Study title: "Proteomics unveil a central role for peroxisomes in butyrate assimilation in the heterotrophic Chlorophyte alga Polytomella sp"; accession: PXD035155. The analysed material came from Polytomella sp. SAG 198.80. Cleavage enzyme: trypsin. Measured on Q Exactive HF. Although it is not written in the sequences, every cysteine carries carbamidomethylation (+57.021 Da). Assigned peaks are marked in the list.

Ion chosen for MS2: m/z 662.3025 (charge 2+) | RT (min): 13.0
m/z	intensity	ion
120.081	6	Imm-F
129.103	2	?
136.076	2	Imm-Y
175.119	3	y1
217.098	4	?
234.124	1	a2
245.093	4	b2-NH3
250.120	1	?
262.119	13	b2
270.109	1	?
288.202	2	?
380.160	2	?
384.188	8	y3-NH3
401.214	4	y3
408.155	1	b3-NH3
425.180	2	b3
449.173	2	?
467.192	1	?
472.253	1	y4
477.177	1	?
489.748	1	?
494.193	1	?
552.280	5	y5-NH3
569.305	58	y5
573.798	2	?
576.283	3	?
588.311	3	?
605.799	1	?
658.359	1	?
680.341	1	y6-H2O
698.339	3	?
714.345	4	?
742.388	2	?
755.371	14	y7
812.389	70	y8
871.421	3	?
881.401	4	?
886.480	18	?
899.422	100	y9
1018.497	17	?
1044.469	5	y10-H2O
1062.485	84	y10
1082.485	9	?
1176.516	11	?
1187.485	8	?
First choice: FNYSGGEPAPER [confident]
Modified residues: none
Theoretical neutral mass: 1322.5891 Da
Precursor mass error: +1.0 ppm
Bonds covered: 8 of 11
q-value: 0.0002
From protein: Phosphoglucomutase (A6XGS3)
Position in protein: 22-33
Measured neutral mass: 1322.590 Da
Order not fixed by the main ion series: F1-N2, G6-E7, P10-E11